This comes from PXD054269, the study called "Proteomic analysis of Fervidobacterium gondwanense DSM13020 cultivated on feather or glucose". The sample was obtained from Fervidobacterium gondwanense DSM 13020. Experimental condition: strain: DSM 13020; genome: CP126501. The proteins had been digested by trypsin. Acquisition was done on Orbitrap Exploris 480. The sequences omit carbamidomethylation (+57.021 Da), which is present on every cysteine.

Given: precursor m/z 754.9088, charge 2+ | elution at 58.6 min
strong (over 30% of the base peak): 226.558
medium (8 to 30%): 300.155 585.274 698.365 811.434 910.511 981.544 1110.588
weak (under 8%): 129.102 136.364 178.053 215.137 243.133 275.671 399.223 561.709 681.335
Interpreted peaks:
ion	m/z
y5	585.274
y7	811.434
y8	910.511
y10	1110.588
b2	243.133
b3	300.155
b4	399.223
b7	698.365
y6-NH3	681.335
a2	215.137
Suggested sequence: ELGVEAVIIGHSER
Confidence: 99%
Mods: none; Chemical formula: C65H109N19O22; Calculated monoisotopic mass: 1507.7995 Da; Error: +2.4 ppm; Share of listed intensity explained: 43%; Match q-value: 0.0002; Stretches of unproven order: E1-L2, E5-A6, G10-R14